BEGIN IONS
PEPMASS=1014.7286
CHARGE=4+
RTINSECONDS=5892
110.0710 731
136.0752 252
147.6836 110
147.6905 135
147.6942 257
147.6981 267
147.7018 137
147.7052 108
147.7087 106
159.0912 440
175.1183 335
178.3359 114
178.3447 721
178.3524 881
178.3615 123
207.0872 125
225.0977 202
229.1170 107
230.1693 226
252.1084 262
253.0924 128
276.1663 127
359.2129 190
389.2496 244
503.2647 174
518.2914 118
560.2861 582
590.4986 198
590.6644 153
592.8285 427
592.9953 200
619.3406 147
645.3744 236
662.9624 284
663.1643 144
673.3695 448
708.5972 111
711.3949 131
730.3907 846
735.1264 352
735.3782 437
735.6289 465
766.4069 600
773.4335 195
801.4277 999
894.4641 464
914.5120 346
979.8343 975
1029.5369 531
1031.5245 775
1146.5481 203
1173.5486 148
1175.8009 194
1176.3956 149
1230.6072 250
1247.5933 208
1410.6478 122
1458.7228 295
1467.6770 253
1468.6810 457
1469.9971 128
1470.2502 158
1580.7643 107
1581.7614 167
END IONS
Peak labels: 801.4277 -> b(7)+; 730.3907 -> b(6)+; 1031.5245 -> y(8)+; 110.0710 -> imm H; 766.4069 -> y(6)+; 560.2861 -> b(4)+; 1029.5369 -> b(9)+; 894.4641 -> y(7)+; 673.3695 -> b(5)+; 159.0912 -> imm W; 914.5120 -> b(8)+; 175.1183 -> y(1)+; 1458.7228 -> b(13)+; 252.1084 -> internal HN; 1467.6770 -> y(12)+; 136.0752 -> imm Y; 1230.6072 -> b(11)+; 389.2496 -> y(3)+; 645.3744 -> a(5)+; 230.1693 -> intact tag; 1247.5933 -> y(10)+; 1146.5481 -> y(9)+; 225.0977 -> internal SH; 773.4335 -> a(7)+; 359.2129 -> b(1)+; 503.2647 -> b(3)+; 1581.7614 -> y(13)+ M+1; 619.3406 -> y(5)+; 253.0924 -> internal DH; 276.1663 -> y(2)+; 207.0872 -> internal SH-H2O; 1410.6478 -> y(11)+; 518.2914 -> y(4)+; 1580.7643 -> y(13)+; 229.1170 -> internal ID
Peptide call: [+229.1629]-EGSGIGAIDSNLDWSHNFTNMLGYTDHQFTELTR
P(correct): 99%
Modified residues: a TMT 6/10/11-plex tag on the N-terminus
Formula: C174[13C]4H264N47[15N]O59S
Theoretical neutral mass: 4054.8958 Da
Error: -2.6 ppm
Intensity explained: 59%
Order not shown by the fragments: G2-S3, S10-N11, L12-D13, W14-M21

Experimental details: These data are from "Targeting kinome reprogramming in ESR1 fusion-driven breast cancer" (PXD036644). Organisms in this study: Homo sapiens and Mus musculus. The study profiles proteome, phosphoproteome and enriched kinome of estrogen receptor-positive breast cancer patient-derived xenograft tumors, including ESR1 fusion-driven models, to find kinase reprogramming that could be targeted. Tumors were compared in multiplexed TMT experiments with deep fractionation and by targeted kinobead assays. Digestion enzyme: trypsin. For these measurements the instrument was LTQ Orbitrap and fragmentation was done by HCD.